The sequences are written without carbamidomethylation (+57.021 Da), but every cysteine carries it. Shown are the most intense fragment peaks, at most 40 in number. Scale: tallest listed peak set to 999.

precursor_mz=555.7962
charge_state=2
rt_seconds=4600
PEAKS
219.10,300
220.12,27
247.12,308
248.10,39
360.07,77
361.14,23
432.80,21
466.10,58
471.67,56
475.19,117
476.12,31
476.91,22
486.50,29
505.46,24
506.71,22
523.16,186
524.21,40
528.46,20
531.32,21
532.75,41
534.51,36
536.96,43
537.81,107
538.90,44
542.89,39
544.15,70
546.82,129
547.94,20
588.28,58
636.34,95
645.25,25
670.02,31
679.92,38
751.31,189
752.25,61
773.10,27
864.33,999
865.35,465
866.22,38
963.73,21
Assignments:
m/z 466.10: y4
m/z 523.16: y5
m/z 636.34: y6
m/z 751.31: y7
m/z 864.33: y8
m/z 432.80: y8^2+
m/z 247.12: b2
m/z 360.07: b3
m/z 475.19: b4
m/z 588.28: b5
m/z 645.25: b6
m/z 219.10: a2
m/z 546.82: p-H2O^2+
m/z 361.14: b3 iso1
m/z 476.12: b4 iso1
m/z 524.21: y5 iso1
m/z 752.25: y7 iso1
m/z 865.35: y8 iso1
What it could be:
* FVIDIGTMSK	high, 99%
PTMs: none; Molecular formula: C50H83N11O15S; Theoretical neutral mass: 1109.5791 Da; Cleavages seen: 5 of 9; Neutral mass: 1109.578 Da; Order not shown by the fragments: F1-V2, T7-K10

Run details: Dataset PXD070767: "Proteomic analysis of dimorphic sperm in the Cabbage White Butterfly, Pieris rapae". This sample is of Pieris rapae rapae origin. Experimental condition: health: wild-caught adult male. The proteins underwent trypsin digestion. The fragmentation method was CID, and the measurements were made on Orbitrap Fusion Lumos. Fragments were measured at unit resolution, so match them within 0.5 m/z.